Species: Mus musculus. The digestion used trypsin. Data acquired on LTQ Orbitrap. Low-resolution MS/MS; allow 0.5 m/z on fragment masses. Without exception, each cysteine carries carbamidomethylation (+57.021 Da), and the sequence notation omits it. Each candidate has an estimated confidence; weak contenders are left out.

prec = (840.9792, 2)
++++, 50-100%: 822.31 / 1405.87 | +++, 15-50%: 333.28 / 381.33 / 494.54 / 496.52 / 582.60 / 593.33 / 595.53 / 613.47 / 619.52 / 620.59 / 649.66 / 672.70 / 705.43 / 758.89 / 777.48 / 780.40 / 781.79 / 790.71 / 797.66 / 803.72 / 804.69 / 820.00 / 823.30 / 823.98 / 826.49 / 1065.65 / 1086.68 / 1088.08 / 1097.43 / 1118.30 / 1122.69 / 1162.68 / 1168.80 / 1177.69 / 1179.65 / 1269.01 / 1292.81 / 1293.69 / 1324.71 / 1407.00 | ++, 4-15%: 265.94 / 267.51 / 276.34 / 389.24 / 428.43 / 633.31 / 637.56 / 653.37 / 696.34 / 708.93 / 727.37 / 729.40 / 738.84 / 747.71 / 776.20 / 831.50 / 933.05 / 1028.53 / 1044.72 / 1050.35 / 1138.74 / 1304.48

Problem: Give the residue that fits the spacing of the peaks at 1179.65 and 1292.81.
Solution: gap=113.16; residue=leucine or isoleucine (L/I); residue mass=113.08

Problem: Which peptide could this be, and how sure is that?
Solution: FQILNDEIITILDK[Label:13C(6)] (99%)

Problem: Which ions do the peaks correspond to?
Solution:
ion	m/z
y12	1405.87
y3	381.33
y10	1179.65
y11	1292.81
y5	595.53
y9	1065.65
y10-NH3	1162.68
y12 M+1	1407.00
y11 M+1	1293.69
b9	1086.68
b3	389.24

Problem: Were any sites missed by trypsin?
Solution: No missed cleavages.

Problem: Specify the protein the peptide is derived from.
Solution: Cytoplasmic FMR1-interacting protein 1 (Cyfip1, Q7TMB8), residues 1211 to 1224.

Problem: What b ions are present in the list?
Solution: b3 and b9.

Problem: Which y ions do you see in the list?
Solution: y3, y5, y9, y10, y11 and y12.